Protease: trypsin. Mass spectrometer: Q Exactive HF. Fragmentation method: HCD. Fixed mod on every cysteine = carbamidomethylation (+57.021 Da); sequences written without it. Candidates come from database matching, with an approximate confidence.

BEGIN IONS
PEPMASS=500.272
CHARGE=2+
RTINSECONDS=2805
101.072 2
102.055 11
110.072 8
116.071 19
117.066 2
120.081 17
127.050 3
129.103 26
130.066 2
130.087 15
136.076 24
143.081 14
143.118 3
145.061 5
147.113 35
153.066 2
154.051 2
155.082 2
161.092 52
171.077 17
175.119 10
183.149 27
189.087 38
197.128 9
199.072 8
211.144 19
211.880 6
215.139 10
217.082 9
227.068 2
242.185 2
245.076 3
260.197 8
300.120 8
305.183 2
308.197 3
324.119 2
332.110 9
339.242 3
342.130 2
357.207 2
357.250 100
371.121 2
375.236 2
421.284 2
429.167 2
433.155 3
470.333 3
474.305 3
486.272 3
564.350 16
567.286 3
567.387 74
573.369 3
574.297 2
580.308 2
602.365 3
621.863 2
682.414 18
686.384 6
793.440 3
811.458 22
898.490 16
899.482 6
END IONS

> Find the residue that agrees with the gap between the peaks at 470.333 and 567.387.
It works out to 97.054, which fits proline (P) (residue mass 97.053).

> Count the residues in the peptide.
9 residues long.

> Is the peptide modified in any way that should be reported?
No modifications to list.

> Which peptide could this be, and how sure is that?
TSEDPLPIK (prob. 99%)

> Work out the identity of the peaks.
y3 = 357.250; y5 = 567.387; a2 = 161.092; b2 = 189.087; y1 = 147.113; int(PL-CO) = 183.149; y1-H2O = 129.103; y7 = 811.458; int(PL) = 211.144; y6 = 682.414; b2-H2O = 171.077; y8 = 898.490; y1-NH3 = 130.087; imm E = 102.055; int(SE) = 217.082; int(SED) = 332.110; y2 = 260.197; int(SE-H2O) = 199.072; b3-H2O = 300.120; int(PLP) = 308.197; y7-H2O = 793.440; y4 = 470.333; b4 = 433.155; y3-H2O = 339.242; int(ED) = 245.076; int(EDP-H2O) = 324.119; int(PLPI) = 421.284; int(ED-H2O) = 227.068; y2-H2O = 242.185; int(EDP) = 342.130

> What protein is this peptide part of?
ABC-type transport system, extracellular solute-binding protein (CD630_19790, Q187U0), residues 107 to 115.

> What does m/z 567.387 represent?
m/z 567.387 represents y5, namely the last 5 residues (PLPIK), charge 1+.

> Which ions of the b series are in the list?
b2 and b4.

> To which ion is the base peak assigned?
Assignment for m/z 357.250: y3, i.e. the last 3 residues (PIK), charge 1+.